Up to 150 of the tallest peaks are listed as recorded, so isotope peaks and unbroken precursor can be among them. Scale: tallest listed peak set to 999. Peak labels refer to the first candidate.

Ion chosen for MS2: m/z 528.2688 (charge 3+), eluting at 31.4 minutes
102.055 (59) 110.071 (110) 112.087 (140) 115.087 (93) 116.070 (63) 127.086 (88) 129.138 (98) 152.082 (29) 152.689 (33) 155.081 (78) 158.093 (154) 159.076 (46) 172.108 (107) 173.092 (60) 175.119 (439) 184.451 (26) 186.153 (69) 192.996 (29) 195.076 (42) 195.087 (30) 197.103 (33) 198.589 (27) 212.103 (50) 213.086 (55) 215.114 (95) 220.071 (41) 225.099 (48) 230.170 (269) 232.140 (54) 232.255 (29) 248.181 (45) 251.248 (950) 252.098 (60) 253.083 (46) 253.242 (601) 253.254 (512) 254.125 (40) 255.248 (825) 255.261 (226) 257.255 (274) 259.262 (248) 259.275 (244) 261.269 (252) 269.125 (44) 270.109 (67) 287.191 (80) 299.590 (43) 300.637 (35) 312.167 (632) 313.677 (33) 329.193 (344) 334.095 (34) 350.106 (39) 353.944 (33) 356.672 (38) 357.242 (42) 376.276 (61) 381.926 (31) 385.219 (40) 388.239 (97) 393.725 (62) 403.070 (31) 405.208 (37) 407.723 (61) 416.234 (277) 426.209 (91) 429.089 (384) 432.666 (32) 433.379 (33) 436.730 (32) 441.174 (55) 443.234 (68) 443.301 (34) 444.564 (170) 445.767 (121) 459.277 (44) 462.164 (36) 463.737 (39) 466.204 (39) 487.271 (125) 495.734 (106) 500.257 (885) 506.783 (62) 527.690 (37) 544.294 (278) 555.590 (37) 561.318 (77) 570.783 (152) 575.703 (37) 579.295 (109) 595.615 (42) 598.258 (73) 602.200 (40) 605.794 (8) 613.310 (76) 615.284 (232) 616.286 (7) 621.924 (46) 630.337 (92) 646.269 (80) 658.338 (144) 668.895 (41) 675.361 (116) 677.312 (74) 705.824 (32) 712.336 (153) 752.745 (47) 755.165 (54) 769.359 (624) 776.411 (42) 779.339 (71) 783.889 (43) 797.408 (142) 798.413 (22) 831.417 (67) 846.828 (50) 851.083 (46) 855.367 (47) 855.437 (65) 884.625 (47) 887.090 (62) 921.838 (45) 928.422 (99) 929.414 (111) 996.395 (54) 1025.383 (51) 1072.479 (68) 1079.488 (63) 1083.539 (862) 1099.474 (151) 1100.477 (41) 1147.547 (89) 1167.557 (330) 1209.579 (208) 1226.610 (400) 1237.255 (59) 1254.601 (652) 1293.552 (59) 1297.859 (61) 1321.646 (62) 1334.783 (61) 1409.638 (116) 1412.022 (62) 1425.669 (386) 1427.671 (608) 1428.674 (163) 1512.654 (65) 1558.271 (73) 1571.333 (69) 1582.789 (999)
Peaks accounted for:
102.055,imm. E
112.087,imm. R-NH3
129.138,tag reporter
158.093,y1-NH3
175.119,y1
215.114,y2-NH3
230.170,whole tag
232.140,y2
269.125,GNP internal
270.109,GPD internal
287.191,b1
312.167,y3-NH3
329.193,y3
356.672,y7++
388.239,a2
407.723,b6++
416.234,b2
426.209,y4-NH3
443.234,y4
459.277,a3
487.271,b3
500.257,y5
544.294,b4
570.783,b10++
598.258,y6-NH3
615.284,y6
616.286,y6 M+1
630.337,a5
658.338,b5
712.336,y7
769.359,y8
797.408,b6-NH3
798.413,b6-NH3 M+1
1079.488,y11-NH3
1083.539,b9
1167.557,y12
1226.610,a11
1254.601,b11
1582.789,prec
Peptide: (+229.16)-GEAGNRGPDGNPGR (0.99)
PTMs: a TMT 6/10/11-plex tag on the N-terminus | Calculated monoisotopic mass: 1581.7811 Da | Intensity explained: 45% | Protein's organism: Cyprinodon variegatus | Observed mass: 1581.785 Da | Order not fixed by the main ion series: none

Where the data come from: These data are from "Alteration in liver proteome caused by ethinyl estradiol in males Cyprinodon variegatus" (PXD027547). This one is from Cyprinodon variegatus. Recorded for this sample: run type: fraction series; material: liver; sex: male; TMT mix: 5 ethinyl estradiol 100 ng/L pools and 5 solvent control (DMSO) pools; time: 7 days exposure. The proteins were cleaved with trypsin. MS/MS acquired on LTQ Orbitrap Elite.